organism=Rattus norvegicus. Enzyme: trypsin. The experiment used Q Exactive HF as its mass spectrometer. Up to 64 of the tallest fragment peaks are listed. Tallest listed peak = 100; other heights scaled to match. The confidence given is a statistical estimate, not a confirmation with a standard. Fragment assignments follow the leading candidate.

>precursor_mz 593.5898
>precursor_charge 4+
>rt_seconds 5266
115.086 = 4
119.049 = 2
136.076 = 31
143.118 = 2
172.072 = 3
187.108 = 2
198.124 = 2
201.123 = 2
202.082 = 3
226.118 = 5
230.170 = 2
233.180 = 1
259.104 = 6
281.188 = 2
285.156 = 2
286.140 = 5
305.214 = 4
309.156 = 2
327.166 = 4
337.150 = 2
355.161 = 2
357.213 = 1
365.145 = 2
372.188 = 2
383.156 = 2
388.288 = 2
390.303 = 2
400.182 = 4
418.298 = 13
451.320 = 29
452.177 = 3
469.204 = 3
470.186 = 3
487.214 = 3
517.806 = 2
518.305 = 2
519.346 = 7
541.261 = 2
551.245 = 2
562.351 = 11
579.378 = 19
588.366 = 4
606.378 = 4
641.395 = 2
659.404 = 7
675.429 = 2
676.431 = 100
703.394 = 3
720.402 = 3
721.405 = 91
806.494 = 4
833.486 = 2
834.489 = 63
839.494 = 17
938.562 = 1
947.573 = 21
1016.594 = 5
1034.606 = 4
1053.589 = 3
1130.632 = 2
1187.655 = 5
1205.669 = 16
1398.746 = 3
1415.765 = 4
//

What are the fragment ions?
y1 = 451.320, y2 = 579.378, y3 = 676.431, y4 = 839.494, y5 = 938.562, y6 = 1053.589, b1 = 418.298, b2 = 519.346, b3 = 606.378, b4 = 721.405, b5 = 834.489, b6 = 947.573, b7 = 1034.606, b9 = 1205.669, y2-NH3 = 562.351, y3-NH3 = 659.404, b3-H2O = 588.366, b4-H2O = 703.394, b7-H2O = 1016.594, b8-H2O = 1130.632, b9-H2O = 1187.655, b11-H2O = 1415.765, a1 = 390.303, a5 = 806.494, NG internal = 172.072, PQ-CO internal = 198.124, LS internal = 201.123, SN internal = 202.082, PQ internal = 226.118, SNG internal = 259.104, NGI internal = 285.156, GID internal = 286.140, LSNG internal = 372.188, NGID internal = 400.182, immonium Y = 136.076, tag ion = 305.214

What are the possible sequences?
(+304.21)-ITSDLLSNGIDVYPQK(+304.21)
Conf.: 0.99
Also possible: none close

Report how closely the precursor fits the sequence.
Taking 593.5896 as the calculated m/z, the error equals +0.4 ppm.

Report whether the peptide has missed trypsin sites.
Count: 0.

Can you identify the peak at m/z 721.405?
The peak at m/z 721.405 belongs to b4, i.e. the first 4 residues (ITSD), charge 1+.